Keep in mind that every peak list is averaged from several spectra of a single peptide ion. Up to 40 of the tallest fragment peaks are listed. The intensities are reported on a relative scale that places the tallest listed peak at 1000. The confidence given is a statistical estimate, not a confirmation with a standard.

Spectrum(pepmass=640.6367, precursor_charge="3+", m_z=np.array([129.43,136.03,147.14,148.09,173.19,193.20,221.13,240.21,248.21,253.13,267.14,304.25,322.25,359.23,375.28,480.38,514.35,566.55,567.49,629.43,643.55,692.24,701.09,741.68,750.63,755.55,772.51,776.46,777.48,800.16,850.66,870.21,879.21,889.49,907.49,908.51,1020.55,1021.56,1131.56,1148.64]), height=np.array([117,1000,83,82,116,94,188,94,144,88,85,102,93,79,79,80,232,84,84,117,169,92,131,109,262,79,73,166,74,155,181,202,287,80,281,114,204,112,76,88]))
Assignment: YGTVVDHQIMFDHETK (secure, 99%)
PTMs: none | Calculated monoisotopic mass: 1918.8883 Da
Annotation:
136.03,immonium Y
147.14,y1
193.20,a2
221.13,b2
248.21,y2
304.25,b3-H2O
322.25,b3
359.23,y3-H2O
514.35,y4
567.49,y14^3+
629.43,y5
643.55,y10^2+
701.09,y11^2+
750.63,y12^2+
776.46,y6
777.48,y6 isotope
800.16,y13^2+
850.66,y14^2+
870.21,y15-H2O^2+
879.21,y15^2+
889.49,y7-H2O
907.49,y7
908.51,y7 isotope
1020.55,y8
1021.56,y8 isotope
1131.56,y9-NH3
1148.64,y9

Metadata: The sample under study is from Zea mays. The data were collected using HCD fragmentation. The fragment scans are low resolution (about ±0.5 m/z).